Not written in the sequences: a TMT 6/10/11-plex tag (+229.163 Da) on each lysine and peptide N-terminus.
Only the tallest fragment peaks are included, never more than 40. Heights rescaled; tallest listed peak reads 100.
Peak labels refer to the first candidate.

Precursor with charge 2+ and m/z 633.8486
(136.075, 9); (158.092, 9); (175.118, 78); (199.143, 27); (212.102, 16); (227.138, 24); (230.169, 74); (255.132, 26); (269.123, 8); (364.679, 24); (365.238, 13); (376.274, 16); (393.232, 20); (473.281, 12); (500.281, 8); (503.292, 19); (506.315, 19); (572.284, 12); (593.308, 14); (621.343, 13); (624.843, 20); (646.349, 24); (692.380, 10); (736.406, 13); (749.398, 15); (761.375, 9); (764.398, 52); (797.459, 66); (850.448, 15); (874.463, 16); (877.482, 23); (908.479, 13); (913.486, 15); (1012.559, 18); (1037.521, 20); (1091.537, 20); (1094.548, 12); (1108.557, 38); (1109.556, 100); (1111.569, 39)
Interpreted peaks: 175.118 = y1+ | 503.292 = y4+ | 761.375 = y6+ | 874.463 = y7+ | 393.232 = b1+ | 506.315 = b2+ | 764.398 = b4+ | 877.482 = b5+ | 158.092 = y1-NH3+ | 365.238 = a1+ | 736.406 = a4+ | 624.843 = precursor-H2O++ | 136.075 = immonium Y | 230.169 = cleaved tag
Ranking:
  YLEELSQR (prob. 98%)
PTMs: only the fixed ones
Share of listed intensity explained: 38%
Cleavages seen: 5 of 7
Source protein: SUN domain-containing ossification factor (SUCO, A0A8C0LZV5)
Observed mass: 1265.683 Da
Order not shown by the fragments: S6-Q7

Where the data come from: The sample was sourced from Canis lupus familiaris. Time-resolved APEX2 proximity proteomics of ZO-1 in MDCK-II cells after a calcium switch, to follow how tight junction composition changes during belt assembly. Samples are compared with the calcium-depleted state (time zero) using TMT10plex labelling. Recorded for this sample: strain: MDCK-II. Proteins were cut into peptides with trypsin. These spectra were measured on Orbitrap Fusion Lumos.